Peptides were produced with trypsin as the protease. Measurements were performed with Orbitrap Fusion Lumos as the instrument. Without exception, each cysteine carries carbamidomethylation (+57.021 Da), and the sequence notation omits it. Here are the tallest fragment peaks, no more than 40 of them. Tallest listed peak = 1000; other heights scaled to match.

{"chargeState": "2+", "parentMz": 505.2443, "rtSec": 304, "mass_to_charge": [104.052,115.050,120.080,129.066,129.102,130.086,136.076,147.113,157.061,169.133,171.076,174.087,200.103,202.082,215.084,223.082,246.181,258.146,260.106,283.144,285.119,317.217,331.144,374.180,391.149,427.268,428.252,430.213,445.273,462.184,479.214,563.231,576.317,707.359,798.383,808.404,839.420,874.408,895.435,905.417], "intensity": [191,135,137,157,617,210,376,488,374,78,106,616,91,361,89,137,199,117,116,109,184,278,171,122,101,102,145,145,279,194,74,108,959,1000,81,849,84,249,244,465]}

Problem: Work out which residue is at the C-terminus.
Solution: K, that is, lysine.

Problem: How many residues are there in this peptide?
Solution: Its length is 9 residues.

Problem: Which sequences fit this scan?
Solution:
* NSTMMQAVK: 99%

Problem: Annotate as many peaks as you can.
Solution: 104.052 is imm M, 129.102 is y1-H2O, 130.086 is y1-NH3, 147.113 is y1, 174.087 is a2, 200.103 is int(QA), 202.082 is b2, 246.181 is y2, 260.106 is int(MQ), 285.119 is b3-H2O, 317.217 is y3, 331.144 is int(MQA), 391.149 is int(MMQ), 427.268 is y4-H2O, 428.252 is y4-NH3, 430.213 is int(MQAV), 445.273 is y4, 462.184 is int(MMQA), 576.317 is y5, 707.359 is y6, 808.404 is y7, 895.435 is y8

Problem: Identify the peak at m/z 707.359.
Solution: m/z 707.359 is y6: the last 6 residues (MMQAVK), charge 1+.

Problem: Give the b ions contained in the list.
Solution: b2.

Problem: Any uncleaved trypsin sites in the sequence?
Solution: No, none.